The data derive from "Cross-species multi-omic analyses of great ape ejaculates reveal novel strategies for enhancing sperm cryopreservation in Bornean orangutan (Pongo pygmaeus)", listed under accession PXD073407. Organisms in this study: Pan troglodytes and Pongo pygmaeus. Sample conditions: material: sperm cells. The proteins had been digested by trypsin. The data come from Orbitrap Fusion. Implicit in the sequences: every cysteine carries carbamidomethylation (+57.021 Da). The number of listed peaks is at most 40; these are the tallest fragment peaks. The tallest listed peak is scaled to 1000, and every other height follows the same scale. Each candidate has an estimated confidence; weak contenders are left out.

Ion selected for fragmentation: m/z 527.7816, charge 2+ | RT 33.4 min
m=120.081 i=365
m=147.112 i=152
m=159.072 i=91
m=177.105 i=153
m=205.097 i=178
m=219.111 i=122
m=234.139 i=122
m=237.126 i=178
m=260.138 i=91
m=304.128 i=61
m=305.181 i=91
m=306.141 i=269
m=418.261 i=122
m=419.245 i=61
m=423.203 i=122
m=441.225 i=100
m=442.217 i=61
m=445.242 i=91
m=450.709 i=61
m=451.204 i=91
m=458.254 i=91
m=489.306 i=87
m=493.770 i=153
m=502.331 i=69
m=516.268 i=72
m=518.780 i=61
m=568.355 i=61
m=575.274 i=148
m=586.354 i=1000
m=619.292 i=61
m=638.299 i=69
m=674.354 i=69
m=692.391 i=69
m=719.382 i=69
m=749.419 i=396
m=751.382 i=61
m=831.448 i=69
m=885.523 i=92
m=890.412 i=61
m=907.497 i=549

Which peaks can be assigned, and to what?
147.112: y1 | 305.181: y3 | 418.261: y4 | 489.306: y5 | 586.354: y6 | 749.419: y7 | 907.497: y9 | 205.097: b2 | 306.141: b3 | 568.355: y6-H2O | 445.242: y9-H2O^2 | 451.204: b4-H2O | 619.292: b6-H2O | 177.105: a2 | 518.780: p-H2O^2 | 120.081: imm(F)

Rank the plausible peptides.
{"FGTYPALASK": 0.99}

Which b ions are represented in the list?
b2 and b3.

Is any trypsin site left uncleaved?
Missed sites: 0.

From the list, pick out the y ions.
y1, y3, y4, y5, y6, y7 and y9.